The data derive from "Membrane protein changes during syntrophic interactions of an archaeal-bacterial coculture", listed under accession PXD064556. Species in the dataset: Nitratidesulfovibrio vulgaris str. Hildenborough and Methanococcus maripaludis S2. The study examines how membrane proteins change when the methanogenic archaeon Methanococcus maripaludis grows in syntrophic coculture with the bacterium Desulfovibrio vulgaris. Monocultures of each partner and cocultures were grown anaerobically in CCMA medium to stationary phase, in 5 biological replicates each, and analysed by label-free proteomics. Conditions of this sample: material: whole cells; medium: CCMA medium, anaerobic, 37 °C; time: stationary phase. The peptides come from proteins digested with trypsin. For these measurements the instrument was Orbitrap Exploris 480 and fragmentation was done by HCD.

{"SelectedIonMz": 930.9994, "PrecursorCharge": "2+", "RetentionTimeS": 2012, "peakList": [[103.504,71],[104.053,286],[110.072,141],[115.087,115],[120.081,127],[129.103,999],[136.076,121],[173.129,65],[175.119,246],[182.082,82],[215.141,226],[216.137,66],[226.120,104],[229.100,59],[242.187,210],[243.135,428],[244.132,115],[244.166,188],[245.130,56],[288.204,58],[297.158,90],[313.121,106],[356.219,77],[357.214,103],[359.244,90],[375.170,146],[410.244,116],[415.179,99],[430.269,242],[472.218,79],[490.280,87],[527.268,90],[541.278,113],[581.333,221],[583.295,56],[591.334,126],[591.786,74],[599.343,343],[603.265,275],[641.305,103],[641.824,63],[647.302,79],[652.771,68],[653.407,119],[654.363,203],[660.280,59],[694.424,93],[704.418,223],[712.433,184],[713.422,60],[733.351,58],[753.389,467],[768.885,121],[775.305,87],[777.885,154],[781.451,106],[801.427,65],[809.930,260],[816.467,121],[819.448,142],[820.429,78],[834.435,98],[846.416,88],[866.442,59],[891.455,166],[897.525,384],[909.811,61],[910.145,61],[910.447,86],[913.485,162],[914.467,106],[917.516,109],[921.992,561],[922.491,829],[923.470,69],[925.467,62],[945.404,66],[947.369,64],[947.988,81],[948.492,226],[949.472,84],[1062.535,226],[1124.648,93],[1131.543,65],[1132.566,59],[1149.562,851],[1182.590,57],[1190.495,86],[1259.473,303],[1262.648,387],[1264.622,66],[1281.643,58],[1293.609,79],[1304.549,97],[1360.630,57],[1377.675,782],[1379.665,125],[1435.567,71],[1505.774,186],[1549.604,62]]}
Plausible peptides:
1. ELLKDISNEDLTMALR (99%)
Modified residues: none | Elemental formula: C79H137N21O28S | Precursor error: +9.7 ppm | Intensity explained: 50% | Bonds covered: 14 of 15 | Protein: Flagellar motor switch protein FliG (fliG, Q72FA2)
Peaks accounted for:
ion	m/z
y1	175.119
y2	288.204
y3	359.244
y4	490.280
y5	591.334
y6	704.418
y7	819.448
y8	948.492
y9	1062.535
y10	1149.562
y11	1262.648
y12	1377.675
y13	1505.774
y13++	753.389
y14++	809.930
b2	243.135
b3	356.219
b5	599.343
b6	712.433
y7-H2O	801.427
y10-H2O	1131.543
y12-NH3	1360.630
b5-H2O	581.333
b6-H2O	694.424
b7-H2O	781.451
a2	215.141
prec-H2O++	921.992
prec-NH3++	922.491
internal-LK	242.187
internal-LKD	357.214
imm. M	104.053
Likely co-fragmented peptide: KDMPMPGGMGGMGGMGGMY, 2+, precursor 931.37. Ions: y1 182.082, b2 244.132, y2 313.121, b3 375.170, b5 603.265, b9 945.404, b12 1190.495, y14 1259.473, b15 1435.567